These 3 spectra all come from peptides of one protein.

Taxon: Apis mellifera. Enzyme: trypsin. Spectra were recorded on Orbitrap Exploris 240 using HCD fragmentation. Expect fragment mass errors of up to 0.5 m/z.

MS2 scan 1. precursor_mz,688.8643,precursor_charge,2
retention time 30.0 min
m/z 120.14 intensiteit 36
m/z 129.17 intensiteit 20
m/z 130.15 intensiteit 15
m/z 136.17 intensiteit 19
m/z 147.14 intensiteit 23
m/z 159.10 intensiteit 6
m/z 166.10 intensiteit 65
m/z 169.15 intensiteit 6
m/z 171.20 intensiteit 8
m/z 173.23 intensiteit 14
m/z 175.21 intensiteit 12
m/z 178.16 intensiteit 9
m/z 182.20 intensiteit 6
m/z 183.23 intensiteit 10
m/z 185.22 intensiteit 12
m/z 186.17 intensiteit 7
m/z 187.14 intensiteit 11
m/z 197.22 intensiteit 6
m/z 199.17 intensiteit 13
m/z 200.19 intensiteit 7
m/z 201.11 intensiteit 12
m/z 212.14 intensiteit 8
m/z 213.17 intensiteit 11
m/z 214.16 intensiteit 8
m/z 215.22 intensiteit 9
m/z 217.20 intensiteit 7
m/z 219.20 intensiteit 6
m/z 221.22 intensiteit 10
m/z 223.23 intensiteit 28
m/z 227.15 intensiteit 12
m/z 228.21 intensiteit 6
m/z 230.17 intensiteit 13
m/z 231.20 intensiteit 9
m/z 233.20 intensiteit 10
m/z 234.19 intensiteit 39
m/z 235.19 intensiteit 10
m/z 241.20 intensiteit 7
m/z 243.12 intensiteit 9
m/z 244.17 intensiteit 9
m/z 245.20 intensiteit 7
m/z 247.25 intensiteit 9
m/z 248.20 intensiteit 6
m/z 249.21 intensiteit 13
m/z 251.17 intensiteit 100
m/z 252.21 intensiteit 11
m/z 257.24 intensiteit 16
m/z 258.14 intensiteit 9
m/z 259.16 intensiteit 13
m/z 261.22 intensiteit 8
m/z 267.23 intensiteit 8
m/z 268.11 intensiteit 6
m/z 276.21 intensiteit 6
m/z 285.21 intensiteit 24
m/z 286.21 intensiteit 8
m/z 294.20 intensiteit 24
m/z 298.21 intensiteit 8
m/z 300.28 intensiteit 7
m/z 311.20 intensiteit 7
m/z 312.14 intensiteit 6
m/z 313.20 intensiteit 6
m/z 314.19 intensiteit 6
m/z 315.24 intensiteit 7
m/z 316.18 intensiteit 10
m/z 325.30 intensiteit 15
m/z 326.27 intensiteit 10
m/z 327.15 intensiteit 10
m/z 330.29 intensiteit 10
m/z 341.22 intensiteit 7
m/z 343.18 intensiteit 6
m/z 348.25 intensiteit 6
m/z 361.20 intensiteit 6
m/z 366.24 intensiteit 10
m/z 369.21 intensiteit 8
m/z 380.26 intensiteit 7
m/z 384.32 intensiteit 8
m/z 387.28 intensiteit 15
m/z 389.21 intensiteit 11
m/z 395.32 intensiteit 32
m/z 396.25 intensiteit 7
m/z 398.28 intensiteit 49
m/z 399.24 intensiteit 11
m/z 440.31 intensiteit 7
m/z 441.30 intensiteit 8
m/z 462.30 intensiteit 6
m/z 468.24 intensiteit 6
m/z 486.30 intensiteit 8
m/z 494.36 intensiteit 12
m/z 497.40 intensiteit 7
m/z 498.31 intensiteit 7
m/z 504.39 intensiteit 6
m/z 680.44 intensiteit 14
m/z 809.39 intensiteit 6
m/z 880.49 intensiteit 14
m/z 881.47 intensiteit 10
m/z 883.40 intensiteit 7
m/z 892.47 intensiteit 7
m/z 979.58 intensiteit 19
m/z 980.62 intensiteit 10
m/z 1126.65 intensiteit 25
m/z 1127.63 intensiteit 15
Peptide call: IHFVAEGEVTFK (0.99)
Identified fragments: 120.14 imm F; 129.17 y1-18; 147.14 y1; 223.23 a2; 233.20 b2-18; 251.17 b2; 276.21 y2-18; 294.20 y2; 380.26 b3-18; 395.32 y3; 396.25 y3 M+1; 398.28 b3; 399.24 b3 M+1; 494.36 y4; 497.40 b4; 680.44 y6; 809.39 y7; 880.49 y8; 883.40 b8; 979.58 y9; 980.62 y9 M+1; 1126.65 y10; 1127.63 y10 M+1

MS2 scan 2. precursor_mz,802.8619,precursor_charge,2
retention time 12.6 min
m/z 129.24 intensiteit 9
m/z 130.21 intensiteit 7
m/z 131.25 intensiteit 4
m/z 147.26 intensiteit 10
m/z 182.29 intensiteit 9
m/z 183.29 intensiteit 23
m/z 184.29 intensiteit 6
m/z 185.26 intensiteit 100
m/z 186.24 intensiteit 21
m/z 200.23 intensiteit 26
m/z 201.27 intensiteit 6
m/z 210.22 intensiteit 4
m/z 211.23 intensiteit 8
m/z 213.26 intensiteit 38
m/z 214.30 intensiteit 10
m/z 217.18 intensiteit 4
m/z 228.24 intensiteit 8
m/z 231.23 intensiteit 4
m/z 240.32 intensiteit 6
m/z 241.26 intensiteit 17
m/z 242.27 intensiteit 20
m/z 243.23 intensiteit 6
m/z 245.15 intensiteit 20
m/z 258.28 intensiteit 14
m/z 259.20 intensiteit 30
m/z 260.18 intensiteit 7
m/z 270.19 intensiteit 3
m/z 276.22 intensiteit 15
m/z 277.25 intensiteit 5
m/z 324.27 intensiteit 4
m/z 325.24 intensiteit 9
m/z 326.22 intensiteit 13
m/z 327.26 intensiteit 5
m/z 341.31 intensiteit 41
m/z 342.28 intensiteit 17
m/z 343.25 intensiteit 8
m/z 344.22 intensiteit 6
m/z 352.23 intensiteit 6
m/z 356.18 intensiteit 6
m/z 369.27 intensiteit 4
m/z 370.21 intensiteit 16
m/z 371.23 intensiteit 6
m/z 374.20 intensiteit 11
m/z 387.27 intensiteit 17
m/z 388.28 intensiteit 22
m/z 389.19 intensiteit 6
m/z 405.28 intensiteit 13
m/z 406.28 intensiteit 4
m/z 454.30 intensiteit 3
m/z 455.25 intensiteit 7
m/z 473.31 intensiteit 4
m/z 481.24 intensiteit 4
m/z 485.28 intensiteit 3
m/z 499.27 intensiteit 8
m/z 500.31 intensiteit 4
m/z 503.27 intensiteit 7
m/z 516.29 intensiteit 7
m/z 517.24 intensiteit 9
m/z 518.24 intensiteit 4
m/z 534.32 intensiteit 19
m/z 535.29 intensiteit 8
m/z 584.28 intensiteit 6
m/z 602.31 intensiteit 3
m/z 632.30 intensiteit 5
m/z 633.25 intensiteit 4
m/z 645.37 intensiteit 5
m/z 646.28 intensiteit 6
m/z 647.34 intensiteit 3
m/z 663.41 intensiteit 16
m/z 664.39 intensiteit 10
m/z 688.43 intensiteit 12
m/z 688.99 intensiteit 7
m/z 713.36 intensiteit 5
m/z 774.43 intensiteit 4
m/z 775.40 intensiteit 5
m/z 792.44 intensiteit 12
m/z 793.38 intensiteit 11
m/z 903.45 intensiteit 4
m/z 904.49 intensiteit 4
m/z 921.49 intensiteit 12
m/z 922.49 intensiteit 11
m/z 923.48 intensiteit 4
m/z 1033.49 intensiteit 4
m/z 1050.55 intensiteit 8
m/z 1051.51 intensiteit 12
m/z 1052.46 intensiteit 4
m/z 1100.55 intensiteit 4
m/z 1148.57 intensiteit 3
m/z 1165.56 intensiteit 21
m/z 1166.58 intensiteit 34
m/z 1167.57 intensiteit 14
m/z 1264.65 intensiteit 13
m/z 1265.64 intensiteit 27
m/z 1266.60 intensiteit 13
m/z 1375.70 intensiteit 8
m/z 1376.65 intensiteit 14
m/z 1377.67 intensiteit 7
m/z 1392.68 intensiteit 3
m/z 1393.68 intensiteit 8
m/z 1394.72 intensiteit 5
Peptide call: VIQVDEEEEEEEK (0.99)
Identified fragments: 129.24 y1-18; 147.26 y1; 185.26 a2; 213.26 b2; 258.28 y2-18; 259.20 y2-17; 276.22 y2; 324.27 b3-17; 341.31 b3; 387.27 y3-18; 388.28 y3-17; 389.19 y3-17 M+1; 405.28 y3; 406.28 y3 M+1; 516.29 y4-18; 534.32 y4; 535.29 y4 M+1; 645.37 y5-18; 646.28 y5-17; 663.41 y5; 774.43 y6-18; 775.40 y6-17; 792.44 y6; 903.45 y7-18; 904.49 y7-17; 921.49 y7; 1033.49 y8-17; 1050.55 y8; 1148.57 y9-17; 1165.56 y9; 1264.65 y10; 1375.70 y11-17; 1392.68 y11

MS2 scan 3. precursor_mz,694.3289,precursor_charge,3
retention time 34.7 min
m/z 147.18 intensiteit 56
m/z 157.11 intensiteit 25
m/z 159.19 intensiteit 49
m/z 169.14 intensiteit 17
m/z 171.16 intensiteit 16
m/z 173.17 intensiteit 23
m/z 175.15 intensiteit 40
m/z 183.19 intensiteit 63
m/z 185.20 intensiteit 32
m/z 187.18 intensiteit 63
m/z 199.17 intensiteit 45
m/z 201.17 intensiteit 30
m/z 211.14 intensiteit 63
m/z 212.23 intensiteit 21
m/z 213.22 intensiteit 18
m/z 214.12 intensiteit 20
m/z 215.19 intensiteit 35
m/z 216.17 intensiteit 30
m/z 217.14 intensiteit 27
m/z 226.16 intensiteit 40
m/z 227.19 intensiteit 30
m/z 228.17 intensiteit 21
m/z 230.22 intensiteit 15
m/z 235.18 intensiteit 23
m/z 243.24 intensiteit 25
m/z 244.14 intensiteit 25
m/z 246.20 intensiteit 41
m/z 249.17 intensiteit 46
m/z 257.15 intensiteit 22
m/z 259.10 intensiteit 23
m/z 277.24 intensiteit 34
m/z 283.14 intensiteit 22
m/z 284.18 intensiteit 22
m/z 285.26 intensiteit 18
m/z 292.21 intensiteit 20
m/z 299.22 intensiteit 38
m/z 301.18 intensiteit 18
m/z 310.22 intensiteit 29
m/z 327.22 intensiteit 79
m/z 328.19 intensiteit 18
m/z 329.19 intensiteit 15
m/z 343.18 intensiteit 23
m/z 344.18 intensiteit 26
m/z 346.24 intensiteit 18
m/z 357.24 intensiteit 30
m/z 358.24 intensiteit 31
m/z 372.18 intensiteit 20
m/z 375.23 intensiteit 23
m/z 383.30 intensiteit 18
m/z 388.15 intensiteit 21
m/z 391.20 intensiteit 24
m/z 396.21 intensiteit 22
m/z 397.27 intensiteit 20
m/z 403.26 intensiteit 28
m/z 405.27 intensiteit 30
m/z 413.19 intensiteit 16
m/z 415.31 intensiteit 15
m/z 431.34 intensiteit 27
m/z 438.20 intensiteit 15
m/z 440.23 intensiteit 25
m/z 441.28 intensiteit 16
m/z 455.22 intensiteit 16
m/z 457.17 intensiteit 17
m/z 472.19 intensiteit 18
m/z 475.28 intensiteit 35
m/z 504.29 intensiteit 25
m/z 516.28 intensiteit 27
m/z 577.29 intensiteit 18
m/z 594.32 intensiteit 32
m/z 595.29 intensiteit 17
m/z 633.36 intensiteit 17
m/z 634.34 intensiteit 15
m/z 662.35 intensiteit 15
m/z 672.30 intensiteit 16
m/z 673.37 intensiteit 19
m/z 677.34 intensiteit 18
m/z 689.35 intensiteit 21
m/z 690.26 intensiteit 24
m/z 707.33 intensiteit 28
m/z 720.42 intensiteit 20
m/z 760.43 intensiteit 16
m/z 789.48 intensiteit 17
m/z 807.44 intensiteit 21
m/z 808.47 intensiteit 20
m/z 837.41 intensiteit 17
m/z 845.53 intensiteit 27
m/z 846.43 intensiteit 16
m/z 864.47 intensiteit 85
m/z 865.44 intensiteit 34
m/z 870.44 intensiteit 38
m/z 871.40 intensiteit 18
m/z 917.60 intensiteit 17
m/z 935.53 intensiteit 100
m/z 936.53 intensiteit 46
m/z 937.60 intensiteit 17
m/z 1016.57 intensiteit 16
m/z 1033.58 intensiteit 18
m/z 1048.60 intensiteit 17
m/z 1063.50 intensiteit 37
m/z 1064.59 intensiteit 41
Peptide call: SSQQYIYYIAGSSEEEVK (0.99)
Identified fragments: 147.18 y1; 157.11 b2-18; 175.15 b2; 246.20 y2; 357.24 y3-18; 375.23 y3; 403.26 a4; 413.19 b4-18; 431.34 b4; 504.29 y4; 577.29 b5-17; 594.32 b5; 633.36 y5; 689.35 b6-18; 707.33 b6; 720.42 y6; 789.48 b14(2+) or y7-18; 807.44 y7; 864.47 y8; 865.44 y8 M+1; 870.44 b7; 871.40 b7 M+1; 935.53 y9; 936.53 y9 M+1; 1033.58 b8; 1048.60 y10

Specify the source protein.
Heat shock protein 83 (412150, A0A7M7R608).

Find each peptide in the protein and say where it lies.
VIQVDEEEEEEEK (285-297), IHFVAEGEVTFK (381-392), SSQQYIYYIAGSSEEEVK (538-555).

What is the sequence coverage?
Together they cover 43 out of 798 residues (5%).